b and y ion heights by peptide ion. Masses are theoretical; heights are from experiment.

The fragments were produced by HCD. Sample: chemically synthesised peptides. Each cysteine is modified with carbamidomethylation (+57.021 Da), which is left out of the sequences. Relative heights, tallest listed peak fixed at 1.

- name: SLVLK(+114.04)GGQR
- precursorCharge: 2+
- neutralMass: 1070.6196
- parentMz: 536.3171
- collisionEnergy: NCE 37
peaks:
* 175.119; 0.29 "y1"
* 201.123; 0.74 "b2"
* 300.192; 0.22 "b3"
* 303.178; 0.02 "y2"
* 330.183; 0.06 "y5(2+)"
* 360.199; 0.04 "y3"
* 386.725; 0.14 "y6(2+)"
* 417.220; 0.77 "y4"
* 436.259; 0.02 "y7(2+)"
* 659.358; 0.82 "y5"
* 772.442; 1.00 "y6"
* 871.511; 0.65 "y7"
//

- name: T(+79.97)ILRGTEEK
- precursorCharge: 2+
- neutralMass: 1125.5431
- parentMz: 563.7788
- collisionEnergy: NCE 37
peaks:
* 147.113; 1.00 "y1"
* 276.155; 0.41 "y2"
* 416.730; 0.04 "y7(2+)"
* 473.272; 0.30 "y8(2+)"
* 563.267; 0.13 "y5"
* 719.368; 0.15 "y6"
* 832.452; 0.48 "y7"
* 945.536; 0.16 "y8"
//

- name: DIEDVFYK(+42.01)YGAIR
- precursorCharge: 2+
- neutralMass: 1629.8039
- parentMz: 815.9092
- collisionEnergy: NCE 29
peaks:
* 175.119; 0.10 "y1"
* 229.118; 0.29 "b2"
* 288.203; 0.06 "y2"
* 358.161; 0.11 "b3"
* 359.240; 0.04 "y3"
* 416.262; 0.23 "y4"
* 473.188; 0.38 "b4"
* 530.285; 0.02 "y8(2+)"
* 572.256; 0.14 "b5"
* 579.325; 0.27 "y5"
* 719.325; 0.06 "b6"
* 749.430; 0.28 "y6"
* 882.388; 0.02 "b7"
* 912.494; 0.56 "y7"
* 1059.562; 1.00 "y8"
* 1158.631; 0.17 "y9"
* 1273.658; 0.22 "y10"
* 1402.700; 0.11 "y11"
//

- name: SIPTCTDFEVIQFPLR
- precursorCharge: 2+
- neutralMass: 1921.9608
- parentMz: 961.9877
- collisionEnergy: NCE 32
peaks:
* 175.119; 0.20 "y1"
* 201.123; 0.11 "b2"
* 288.203; 0.04 "y2"
* 385.256; 0.82 "y3"
* 532.324; 0.69 "y4"
* 660.383; 0.81 "y5"
* 762.879; 0.02 "y12(2+)"
* 773.467; 1.00 "y6"
* 813.403; 0.02 "y13(2+)"
* 861.930; 0.55 "y14(2+)"
* 872.535; 0.80 "y7"
* 918.472; 0.02 "y15(2+)"
* 922.398; 0.05 "b8"
* 1001.578; 0.76 "y8"
* 1148.646; 0.78 "y9"
* 1263.673; 0.62 "y10"
* 1364.721; 0.66 "y11"
* 1524.752; 0.50 "y12"
* 1625.799; 0.23 "y13"
* 1635.772; 0.06 "b14"
* 1722.852; 0.21 "y14"
//

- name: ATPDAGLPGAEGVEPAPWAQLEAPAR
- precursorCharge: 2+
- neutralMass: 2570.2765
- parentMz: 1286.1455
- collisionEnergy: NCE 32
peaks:
* 173.092; 0.03 "b2"
* 175.119; 0.08 "y1"
* 246.156; 0.01 "y2"
* 270.145; 0.02 "b3"
* 343.209; 0.40 "y3"
* 385.172; 0.05 "b4"
* 414.246; 0.45 "y4"
* 456.209; 0.04 "b5"
* 513.230; 0.18 "b6"
* 543.289; 0.17 "y5"
* 626.314; 0.34 "b7"
* 656.373; 0.16 "y6"
* 723.367; 0.02 "b8"
* 780.389; 0.06 "b9"
* 784.431; 0.13 "y7"
* 796.415; 0.02 "y15(2+)"
* 851.426; 0.05 "b10"
* 855.468; 0.15 "y8"
* 973.492; 0.58 "y19(2+)"
* 980.468; 0.04 "b11"
* 1030.034; 0.03 "y20(2+)"
* 1037.490; 0.02 "b12"
* 1041.548; 0.03 "y9"
* 1136.558; 0.04 "b13"
* 1138.600; 0.51 "y10"
* 1200.103; 0.07 "y24(2+)"
* 1209.637; 0.05 "y11"
* 1265.601; 0.03 "b14"
* 1306.690; 1.00 "y12"
* 1433.691; 0.01 "b16"
* 1435.733; 0.36 "y13"
* 1534.801; 0.06 "y14"
* 1591.823; 0.22 "y15"
* 1720.865; 0.10 "y16"
* 1791.902; 0.04 "y17"
* 1848.924; 0.05 "y18"
* 1945.977; 0.51 "y19"
//

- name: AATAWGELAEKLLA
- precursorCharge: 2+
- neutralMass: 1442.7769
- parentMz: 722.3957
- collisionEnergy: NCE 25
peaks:
* 143.081; 0.08 "b2"
* 203.139; 0.58 "y2"
* 244.129; 0.24 "b3"
* 315.166; 0.35 "b4"
* 316.223; 0.06 "y3"
* 444.318; 0.16 "y4"
* 501.246; 0.38 "b5"
* 558.267; 0.07 "b6"
* 564.788; 1.00 "b11(2+)"
* 573.361; 0.18 "y5"
* 600.835; 0.02 "y11(2+)"
* 621.330; 0.58 "b12(2+)"
* 644.398; 0.24 "y6"
* 651.359; 0.04 "y12(2+)"
* 677.872; 0.26 "b13(2+)"
* 687.310; 0.14 "b7"
* 757.482; 0.15 "y7"
* 800.394; 0.16 "b8"
* 871.431; 0.13 "b9"
* 886.524; 0.09 "y8"
* 943.546; 0.65 "y9"
* 1000.473; 0.36 "b10"
* 1128.568; 0.45 "b11"
* 1129.625; 0.56 "y10"
* 1200.662; 0.07 "y11"
* 1241.652; 0.99 "b12"
* 1301.710; 0.02 "y12"
//

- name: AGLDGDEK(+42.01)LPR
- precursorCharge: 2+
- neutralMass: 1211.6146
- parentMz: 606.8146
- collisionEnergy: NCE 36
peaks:
* 129.066; 0.07 "b2"
* 175.119; 0.12 "y1"
* 242.150; 0.11 "b3"
* 272.172; 0.63 "y2"
* 357.177; 0.06 "b4"
* 385.256; 0.22 "y3"
* 555.361; 0.32 "y4"
* 684.404; 0.49 "y5"
* 799.431; 0.21 "y6"
* 856.452; 0.79 "y7"
* 971.479; 1.00 "y8"
* 1084.563; 0.04 "y9"
* 1141.585; 0.03 "y10"
//